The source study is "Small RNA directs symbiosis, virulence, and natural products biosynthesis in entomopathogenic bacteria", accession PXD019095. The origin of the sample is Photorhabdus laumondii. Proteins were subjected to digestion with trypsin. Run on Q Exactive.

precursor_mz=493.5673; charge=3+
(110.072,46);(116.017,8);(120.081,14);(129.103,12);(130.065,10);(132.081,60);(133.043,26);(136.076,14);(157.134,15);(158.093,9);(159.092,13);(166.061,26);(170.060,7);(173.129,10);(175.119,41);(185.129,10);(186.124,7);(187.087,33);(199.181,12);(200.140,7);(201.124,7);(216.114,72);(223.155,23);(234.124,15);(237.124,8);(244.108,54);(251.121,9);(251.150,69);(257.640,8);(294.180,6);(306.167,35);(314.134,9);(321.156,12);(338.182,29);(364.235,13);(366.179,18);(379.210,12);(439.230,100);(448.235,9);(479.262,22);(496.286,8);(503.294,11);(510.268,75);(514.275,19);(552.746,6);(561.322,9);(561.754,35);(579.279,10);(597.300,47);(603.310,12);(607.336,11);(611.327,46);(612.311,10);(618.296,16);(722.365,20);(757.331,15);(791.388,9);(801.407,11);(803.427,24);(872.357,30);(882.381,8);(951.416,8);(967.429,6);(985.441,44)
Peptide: GWIHIDC(+57.02)SATYR (prob. 99%)
Molecular formula: C65H95N19O19S; Error: +1.9 ppm; Share of listed intensity explained: 62%; Bond coverage: 10 of 11; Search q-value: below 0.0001; Organism: Photorhabdus laumondii; Observed mass: 1477.680 Da; Residues whose order the peaks leave open: G1-W2
Annotated peaks:
(110.072,46) imm H;(116.017,8) unknown;(120.081,14) unknown;(129.103,12) unknown;(130.065,10) unknown;(132.081,60) unknown;(133.043,26) imm C(cam);(136.076,14) imm Y;(157.134,15) unknown;(158.093,9) y1-NH3+;(159.092,13) imm W;(166.061,26) unknown;(170.060,7) unknown;(173.129,10) unknown;(175.119,41) y1+;(185.129,10) unknown;(186.124,7) unknown;(187.087,33) unknown;(199.181,12) unknown;(200.140,7) unknown;(201.124,7) unknown;(216.114,72) a2+;(223.155,23) internal IH-CO;(234.124,15) unknown;(237.124,8) unknown;(244.108,54) b2+;(251.121,9) unknown;(251.150,69) internal IH;(257.640,8) unknown;(294.180,6) unknown;(306.167,35) unknown;(314.134,9) unknown;(321.156,12) y2-NH3+;(338.182,29) y2+;(364.235,13) internal IHI;(366.179,18) internal HID;(379.210,12) unknown;(439.230,100) y3+;(448.235,9) unknown;(479.262,22) internal IHID;(496.286,8) unknown;(503.294,11) unknown;(510.268,75) y4+;(514.275,19) unknown;(552.746,6) y9-H2O++;(561.322,9) unknown;(561.754,35) y9++;(579.279,10) unknown;(597.300,47) y5+;(603.310,12) unknown;(607.336,11) b5+;(611.327,46) unknown;(612.311,10) unknown;(618.296,16) y10++;(722.365,20) b6+;(757.331,15) y6+;(791.388,9) unknown;(801.407,11) unknown;(803.427,24) unknown;(872.357,30) y7+;(882.381,8) unknown;(951.416,8) b8-H2O+;(967.429,6) y8-H2O+;(985.441,44) y8+